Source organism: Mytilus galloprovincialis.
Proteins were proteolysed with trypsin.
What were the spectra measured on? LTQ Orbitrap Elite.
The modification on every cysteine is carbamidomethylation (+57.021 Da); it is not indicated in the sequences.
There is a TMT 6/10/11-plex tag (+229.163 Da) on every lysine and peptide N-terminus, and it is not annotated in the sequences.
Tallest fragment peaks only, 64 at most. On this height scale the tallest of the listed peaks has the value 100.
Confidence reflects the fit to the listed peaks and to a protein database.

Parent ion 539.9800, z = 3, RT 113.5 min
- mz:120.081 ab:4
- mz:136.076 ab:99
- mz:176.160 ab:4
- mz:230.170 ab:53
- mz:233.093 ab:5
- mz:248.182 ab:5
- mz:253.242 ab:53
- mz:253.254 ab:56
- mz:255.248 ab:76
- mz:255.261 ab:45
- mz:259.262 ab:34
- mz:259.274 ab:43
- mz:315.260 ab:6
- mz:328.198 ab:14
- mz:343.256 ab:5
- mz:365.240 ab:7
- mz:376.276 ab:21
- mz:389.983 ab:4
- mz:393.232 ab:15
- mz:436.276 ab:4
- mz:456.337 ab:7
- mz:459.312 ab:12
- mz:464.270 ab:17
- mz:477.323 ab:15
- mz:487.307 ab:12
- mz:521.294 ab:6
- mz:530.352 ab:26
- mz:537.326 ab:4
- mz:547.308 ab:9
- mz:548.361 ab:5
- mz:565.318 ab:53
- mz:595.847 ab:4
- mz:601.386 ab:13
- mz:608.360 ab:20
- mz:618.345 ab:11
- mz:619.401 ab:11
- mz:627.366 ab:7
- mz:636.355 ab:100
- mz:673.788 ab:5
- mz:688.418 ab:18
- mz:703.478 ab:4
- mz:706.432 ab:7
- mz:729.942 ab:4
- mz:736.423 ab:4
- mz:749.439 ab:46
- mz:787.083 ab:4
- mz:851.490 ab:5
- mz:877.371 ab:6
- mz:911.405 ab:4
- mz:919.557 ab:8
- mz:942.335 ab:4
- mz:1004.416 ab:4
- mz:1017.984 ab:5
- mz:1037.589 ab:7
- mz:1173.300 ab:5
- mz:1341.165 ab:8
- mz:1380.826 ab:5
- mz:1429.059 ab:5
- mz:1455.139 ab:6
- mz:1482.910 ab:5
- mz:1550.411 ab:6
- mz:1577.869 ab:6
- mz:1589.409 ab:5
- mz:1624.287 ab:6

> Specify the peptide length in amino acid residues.
11 amino acid residues.

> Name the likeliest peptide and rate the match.
YATALYSAATK (prob. 0.99)

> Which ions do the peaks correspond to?
376.276 is y(1)+; 477.323 is y(2)+; 548.361 is y(3)+; 619.401 is y(4)+; 706.432 is y(5)+; 393.232 is b(1)+; 464.270 is b(2)+; 565.318 is b(3)+; 636.355 is b(4)+; 749.439 is b(5)+; 459.312 is y(2)-H2O+; 530.352 is y(3)-H2O+; 601.386 is y(4)-H2O+; 688.418 is y(5)-H2O+; 851.490 is y(6)-H2O+; 547.308 is b(3)-H2O+; 618.345 is b(4)-H2O+; 365.240 is a(1)+; 436.276 is a(2)+; 537.326 is a(3)+; 608.360 is a(4)+; 136.076 is immonium Y; 230.170 is tag ion

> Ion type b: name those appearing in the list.
b1, b2, b3, b4 and b5.

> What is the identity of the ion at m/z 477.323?
mz=477.323; ion=y(2)+; description=the last 2 residues (TK), charge 1+

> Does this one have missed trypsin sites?
No, none.